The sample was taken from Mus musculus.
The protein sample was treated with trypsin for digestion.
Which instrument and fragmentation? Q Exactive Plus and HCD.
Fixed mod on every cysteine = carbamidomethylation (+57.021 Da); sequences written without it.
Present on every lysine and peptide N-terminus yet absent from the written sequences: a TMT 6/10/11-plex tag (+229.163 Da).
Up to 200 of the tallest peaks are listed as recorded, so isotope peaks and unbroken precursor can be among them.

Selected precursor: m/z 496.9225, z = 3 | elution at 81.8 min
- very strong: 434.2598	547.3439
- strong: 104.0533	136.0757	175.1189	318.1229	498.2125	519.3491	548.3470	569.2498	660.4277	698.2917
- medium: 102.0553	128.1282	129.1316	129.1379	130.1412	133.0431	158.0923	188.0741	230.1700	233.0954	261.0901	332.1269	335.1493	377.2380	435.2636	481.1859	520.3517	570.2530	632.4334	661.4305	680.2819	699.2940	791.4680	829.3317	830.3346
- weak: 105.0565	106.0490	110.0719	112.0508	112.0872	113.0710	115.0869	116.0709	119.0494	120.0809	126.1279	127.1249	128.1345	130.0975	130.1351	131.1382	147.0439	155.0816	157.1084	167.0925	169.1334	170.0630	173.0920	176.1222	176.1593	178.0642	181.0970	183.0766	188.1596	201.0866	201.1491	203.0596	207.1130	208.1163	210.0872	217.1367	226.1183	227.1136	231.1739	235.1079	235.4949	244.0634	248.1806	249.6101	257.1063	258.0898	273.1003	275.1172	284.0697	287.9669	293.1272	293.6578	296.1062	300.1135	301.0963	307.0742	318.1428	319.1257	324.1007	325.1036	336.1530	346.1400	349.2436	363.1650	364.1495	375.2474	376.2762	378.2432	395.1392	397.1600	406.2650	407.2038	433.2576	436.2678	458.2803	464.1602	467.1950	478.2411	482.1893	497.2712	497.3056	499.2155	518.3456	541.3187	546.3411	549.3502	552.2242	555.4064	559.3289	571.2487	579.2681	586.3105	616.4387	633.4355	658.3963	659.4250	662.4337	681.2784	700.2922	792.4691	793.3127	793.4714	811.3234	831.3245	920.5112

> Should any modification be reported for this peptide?
No modifications to list.

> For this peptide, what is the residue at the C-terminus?
Residue: arginine (R).

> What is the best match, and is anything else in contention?
FGLIMEAYCR
Chance of being right: 99%
Runners-up: none

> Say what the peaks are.
547.34 [b3], 434.26 [b2], 519.35 [a3], 660.43 [b4], 569.25 [y4], 698.29 [y5], 104.05 [imm M], 136.08 [imm Y], 175.12 [y1], 548.35 [b3 M+1], 318.12 [y2-NH3], 829.33 [y6], 335.15 [y2], 230.17 [tag ion], 661.43 [b4 M+1], 632.43 [a4], 520.35 [a3 M+1], 377.24 [b1], 435.26 [b2 M+1], 261.09 [internal ME], 699.29 [y5 M+1], 680.28 [y5-H2O], 102.06 [imm E], 128.13 [reporter], 570.25 [y4 M+1], 133.04 [imm C(cam)], 233.10 [internal ME-CO], 129.14 [reporter], 830.33 [y6 M+1], 158.09 [y1-NH3], 129.13 [reporter], 791.47 [b5], 130.14 [reporter], 481.19 [y3-NH3], 332.13 [internal MEA], 120.08 [imm F], 131.14 [reporter], 349.24 [a1], 207.11 [internal AY-CO], 406.27 [a2], 700.29 [y5 M+2], 324.10 [internal YC], 201.09 [internal EA], 552.22 [y4-NH3], 112.09 [imm R-NH3], 549.35 [b3 M+2], 173.09 [internal EA-CO], 249.61 [y3 2+], 792.47 [b5 M+1], 662.43 [b4 M+2], 319.13 [y2-NH3 M+1], 633.44 [a4 M+1], 183.08 [internal EA-H2O], 296.11 [internal YC-CO], 920.51 [b6], 482.19 [y3-NH3 M+1], 130.14 [reporter], 336.15 [y2 M+1], 176.12 [y1 M+1], 436.27 [b2 M+2], 395.14 [internal AYC], 235.11 [internal AY], 346.14 [internal EAY-H2O], 128.13 [reporter], 231.17 [tag ion M+1], 378.24 [b1 M+1], 126.13 [reporter], 105.06 [imm M M+1], 364.15 [internal EAY], 811.32 [y6-H2O], 325.10 [internal YC M+1], 793.47 [b5 M+2], 208.12 [internal AY-CO M+1], 127.12 [reporter], 157.11 [y1-H2O]